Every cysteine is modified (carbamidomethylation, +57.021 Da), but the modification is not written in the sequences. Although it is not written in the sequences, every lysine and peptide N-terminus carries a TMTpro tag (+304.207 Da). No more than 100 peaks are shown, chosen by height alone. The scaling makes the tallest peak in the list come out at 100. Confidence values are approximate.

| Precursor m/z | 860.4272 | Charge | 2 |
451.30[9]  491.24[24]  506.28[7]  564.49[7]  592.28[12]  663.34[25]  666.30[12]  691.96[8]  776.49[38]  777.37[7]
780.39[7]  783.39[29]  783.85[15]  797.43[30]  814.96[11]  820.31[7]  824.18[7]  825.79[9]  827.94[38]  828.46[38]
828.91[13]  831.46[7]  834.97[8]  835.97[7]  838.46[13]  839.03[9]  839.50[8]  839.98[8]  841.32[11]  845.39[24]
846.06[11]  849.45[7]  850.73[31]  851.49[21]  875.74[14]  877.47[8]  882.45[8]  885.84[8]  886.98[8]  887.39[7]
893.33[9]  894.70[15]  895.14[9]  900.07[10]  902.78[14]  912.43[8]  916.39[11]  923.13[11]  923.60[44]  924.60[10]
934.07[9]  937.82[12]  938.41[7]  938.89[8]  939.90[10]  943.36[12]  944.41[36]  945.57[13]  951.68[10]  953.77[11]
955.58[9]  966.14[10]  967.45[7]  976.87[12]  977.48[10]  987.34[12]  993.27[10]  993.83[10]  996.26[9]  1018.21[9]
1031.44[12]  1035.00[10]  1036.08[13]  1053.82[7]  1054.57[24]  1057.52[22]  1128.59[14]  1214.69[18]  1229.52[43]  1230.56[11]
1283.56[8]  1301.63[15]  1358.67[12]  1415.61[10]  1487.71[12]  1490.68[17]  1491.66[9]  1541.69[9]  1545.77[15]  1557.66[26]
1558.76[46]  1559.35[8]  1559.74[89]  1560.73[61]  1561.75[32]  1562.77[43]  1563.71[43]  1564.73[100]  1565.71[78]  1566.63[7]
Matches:
- GETALFMCSPFR [secure, 99%]
Mods: only the fixed ones | Theoretical neutral mass: 1718.8445 Da | Mass error: -2.7 ppm | Bond coverage: 10 of 11 | Precursor neutral mass: 1718.840 Da | Order taken from the database: P10-F11
Assigned peaks:
- b2, 491.24
- y4, 506.28
- a3, 564.49
- b3, 592.28
- b4, 663.34
- y5, 666.30
- b5, 776.49
- b5 13C, 777.37
- y6-NH3, 780.39
- y6, 797.43
- b6, 923.60
- b6 13C, 924.60
- y7, 944.41
- y7 13C, 945.57
- b7, 1054.57
- y8, 1057.52
- y9, 1128.59
- b8, 1214.69
- y10, 1229.52
- y10 13C, 1230.56
- b9-H2O, 1283.56
- b9, 1301.63
- y11, 1358.67
- b11, 1545.77

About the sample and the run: The sample originates from Macaca mulatta. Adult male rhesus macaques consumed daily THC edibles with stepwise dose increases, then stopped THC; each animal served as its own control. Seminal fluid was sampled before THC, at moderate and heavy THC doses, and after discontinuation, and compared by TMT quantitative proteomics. Proteins were cut into peptides with trypsin. Instrument of acquisition: Orbitrap Fusion. Expect fragment mass errors of up to 0.5 m/z.